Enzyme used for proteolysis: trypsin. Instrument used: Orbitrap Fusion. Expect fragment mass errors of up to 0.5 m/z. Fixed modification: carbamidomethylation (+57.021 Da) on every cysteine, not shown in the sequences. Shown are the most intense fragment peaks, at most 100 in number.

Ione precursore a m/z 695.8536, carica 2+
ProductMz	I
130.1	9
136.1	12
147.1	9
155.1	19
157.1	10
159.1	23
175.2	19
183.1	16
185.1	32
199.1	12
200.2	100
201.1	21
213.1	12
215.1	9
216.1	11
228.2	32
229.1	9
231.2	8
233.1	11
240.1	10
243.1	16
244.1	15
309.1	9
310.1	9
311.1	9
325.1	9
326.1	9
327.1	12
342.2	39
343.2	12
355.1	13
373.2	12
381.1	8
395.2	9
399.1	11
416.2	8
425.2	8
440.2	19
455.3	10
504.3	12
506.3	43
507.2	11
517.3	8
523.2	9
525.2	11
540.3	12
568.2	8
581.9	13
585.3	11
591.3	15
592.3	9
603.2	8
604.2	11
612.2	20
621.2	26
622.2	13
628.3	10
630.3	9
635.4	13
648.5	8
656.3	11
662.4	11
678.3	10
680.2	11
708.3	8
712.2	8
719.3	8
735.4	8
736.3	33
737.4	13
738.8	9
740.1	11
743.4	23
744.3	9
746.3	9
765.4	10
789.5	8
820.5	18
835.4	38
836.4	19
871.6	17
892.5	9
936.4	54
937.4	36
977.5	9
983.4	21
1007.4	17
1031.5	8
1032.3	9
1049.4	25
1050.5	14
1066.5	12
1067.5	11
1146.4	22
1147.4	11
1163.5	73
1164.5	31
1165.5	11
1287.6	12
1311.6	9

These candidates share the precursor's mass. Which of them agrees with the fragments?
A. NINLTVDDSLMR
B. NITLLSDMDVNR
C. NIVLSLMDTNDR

Pick A, NINLTVDDSLMR. Compare the matched b and y ions: 13 for A, 5 for B and 6 for C.

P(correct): 99%
Marked peaks: 157.1 [y(1)-H2O], 175.2 [y(1)], 200.2 [a(2)], 228.2 [b(2)], 325.1 [b(3)-NH3], 342.2 [b(3)], 455.3 [b(4)], 506.3 [y(4)], 507.2 [y(4) 13C], 604.2 [y(5)-NH3], 621.2 [y(5)], 622.2 [y(5) 13C], 719.3 [y(6)-NH3], 736.3 [y(6)], 737.4 [y(6) 13C], 835.4 [y(7)], 836.4 [y(7) 13C], 936.4 [y(8)], 937.4 [y(8) 13C], 1049.4 [y(9)], 1050.5 [y(9) 13C], 1163.5 [y(10)], 1164.5 [y(10) 13C]